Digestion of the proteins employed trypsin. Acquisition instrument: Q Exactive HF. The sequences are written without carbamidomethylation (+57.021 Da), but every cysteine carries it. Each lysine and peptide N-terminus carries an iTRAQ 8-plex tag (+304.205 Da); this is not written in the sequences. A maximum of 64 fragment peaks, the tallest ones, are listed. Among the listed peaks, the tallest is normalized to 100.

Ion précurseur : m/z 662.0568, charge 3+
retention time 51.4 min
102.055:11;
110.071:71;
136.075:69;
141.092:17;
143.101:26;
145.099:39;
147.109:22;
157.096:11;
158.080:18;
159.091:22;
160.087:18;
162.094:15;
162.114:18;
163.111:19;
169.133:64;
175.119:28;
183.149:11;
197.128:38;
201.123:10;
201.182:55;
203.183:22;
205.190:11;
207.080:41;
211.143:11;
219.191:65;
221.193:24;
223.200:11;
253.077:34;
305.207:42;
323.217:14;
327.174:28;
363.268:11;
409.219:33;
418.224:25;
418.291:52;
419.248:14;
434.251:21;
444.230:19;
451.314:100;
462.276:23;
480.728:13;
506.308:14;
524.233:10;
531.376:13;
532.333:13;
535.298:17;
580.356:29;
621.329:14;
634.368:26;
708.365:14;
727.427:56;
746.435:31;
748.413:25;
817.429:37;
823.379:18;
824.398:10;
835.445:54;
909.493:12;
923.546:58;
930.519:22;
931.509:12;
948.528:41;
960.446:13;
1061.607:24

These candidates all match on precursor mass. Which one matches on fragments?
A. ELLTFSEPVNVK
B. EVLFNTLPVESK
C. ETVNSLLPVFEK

Best fit: C

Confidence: very high
Assigned peaks: y1 +K at 451.314, y2 +E at 580.356, y3 +F at 727.427, y5 +PV at 923.546, y5++ at 462.276, b1 +E at 434.251, b2 +T at 535.298, b3 +V at 634.368, b4 +N at 748.413, b5 +S at 835.445, b6 +L at 948.528, b7 +L at 1061.607, b5-H2O at 817.429, b6-H2O at 930.519, b6-NH3 at 931.509, imm E at 102.055
Likely interfering peptide: NLVDYIHDSDFLAR, charge 3, m/z 661.35; its peaks: y1 at 175.119, y4 at 506.308, y5 at 621.329, y6 at 708.365, b4 at 746.435, b5 at 909.493, y8 at 960.446